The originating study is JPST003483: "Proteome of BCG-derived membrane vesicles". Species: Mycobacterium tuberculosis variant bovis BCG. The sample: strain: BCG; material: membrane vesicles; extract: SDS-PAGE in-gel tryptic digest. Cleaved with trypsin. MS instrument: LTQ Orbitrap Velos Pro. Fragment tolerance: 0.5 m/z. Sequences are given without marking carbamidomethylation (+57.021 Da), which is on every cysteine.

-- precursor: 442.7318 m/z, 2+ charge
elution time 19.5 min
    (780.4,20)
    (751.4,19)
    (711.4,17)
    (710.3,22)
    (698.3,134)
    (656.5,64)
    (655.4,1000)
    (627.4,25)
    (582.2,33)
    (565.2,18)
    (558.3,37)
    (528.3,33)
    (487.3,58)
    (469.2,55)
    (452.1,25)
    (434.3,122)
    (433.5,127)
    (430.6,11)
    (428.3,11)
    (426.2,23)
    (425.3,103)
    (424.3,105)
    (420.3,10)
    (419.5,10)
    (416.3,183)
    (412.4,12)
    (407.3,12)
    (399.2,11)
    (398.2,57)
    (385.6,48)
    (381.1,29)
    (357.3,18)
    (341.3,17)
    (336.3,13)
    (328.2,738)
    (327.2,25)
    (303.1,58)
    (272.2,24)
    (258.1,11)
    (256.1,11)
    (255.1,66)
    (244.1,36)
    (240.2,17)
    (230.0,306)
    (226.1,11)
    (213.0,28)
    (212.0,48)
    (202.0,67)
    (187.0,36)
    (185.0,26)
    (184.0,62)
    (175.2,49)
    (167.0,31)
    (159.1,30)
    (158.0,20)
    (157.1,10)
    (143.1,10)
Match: NDPAALQR [secure, 99%]
Formula: C36H61N13O13
Bonds covered: 6 of 7
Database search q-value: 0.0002
What each peak is: 175.2: y1+, 202.0: a2+, 212.0: b2-H2O+, 230.0: b2+, 303.1: y2+, 327.2: b3+, 328.2: y6++, 381.1: b4-NH3+, 416.3: y3+, 433.5: precursor-H2O++, 452.1: b5-NH3+, 469.2: b5+, 487.3: y4+, 558.3: y5+, 582.2: b6+, 655.4: y6+, 656.5: y6+ isotope, 710.3: b7+